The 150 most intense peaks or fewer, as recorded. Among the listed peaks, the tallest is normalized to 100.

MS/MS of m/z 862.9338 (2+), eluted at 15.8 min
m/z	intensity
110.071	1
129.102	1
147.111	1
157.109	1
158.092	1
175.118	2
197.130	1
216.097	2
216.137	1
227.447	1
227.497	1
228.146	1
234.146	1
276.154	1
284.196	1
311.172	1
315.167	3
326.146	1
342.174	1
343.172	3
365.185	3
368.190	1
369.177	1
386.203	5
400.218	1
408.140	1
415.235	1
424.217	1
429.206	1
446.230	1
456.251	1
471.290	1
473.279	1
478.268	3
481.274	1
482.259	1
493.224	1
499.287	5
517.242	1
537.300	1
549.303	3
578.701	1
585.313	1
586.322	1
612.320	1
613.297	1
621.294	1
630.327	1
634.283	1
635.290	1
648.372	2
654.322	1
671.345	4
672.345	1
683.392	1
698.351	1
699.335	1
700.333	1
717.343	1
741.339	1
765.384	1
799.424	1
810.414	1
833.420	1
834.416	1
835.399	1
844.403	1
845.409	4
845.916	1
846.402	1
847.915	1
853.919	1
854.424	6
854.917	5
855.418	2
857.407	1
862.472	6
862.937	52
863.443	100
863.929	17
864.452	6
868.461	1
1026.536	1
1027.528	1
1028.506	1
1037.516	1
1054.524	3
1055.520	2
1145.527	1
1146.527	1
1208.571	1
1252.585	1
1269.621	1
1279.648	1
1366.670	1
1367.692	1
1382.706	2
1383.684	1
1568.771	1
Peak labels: y1 +R = 175.118; y4 +SPS = 446.230; y6 +PQ = 671.345; y8 +GE = 857.407; y8^2 = 429.206; y12 = 1269.621; y13 +L = 1382.706; y15 +AD = 1568.771; b2 +RA = 228.146; b3 +D = 343.172; b4 +L = 456.251; b6 +NQ = 698.351; b8 +GI = 868.461; b10 +GE = 1054.524; b12 +PQ = 1279.648; b13 +S = 1366.670; y1-18 = 157.109; y1-17 = 158.092; y3-17 = 342.174; y6-17 = 654.322; y12-17 = 1252.585; b3-17 = 326.146; b10-17 = 1037.516; a10 = 1026.536; p-18^2 = 853.919; p-17^2 = 854.424; p^2 = 862.937; y6+i = 672.345; p^2+i = 863.443; b10+i = 1055.520
ID: RADLNQGIGEPQSPSR (0.99)
Elemental formula: C70H117N25O26
Neutral mass: 1723.853 Da

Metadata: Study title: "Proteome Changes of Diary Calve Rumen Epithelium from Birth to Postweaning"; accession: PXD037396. Organism: Bos taurus. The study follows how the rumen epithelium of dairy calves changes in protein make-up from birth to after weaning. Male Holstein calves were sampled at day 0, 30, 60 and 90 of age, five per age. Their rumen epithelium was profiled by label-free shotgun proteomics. Recorded for this sample: strain: Holstein; material: rumen epithelium. Digest: trypsin. Spectra were recorded on Q Exactive HF using HCD fragmentation.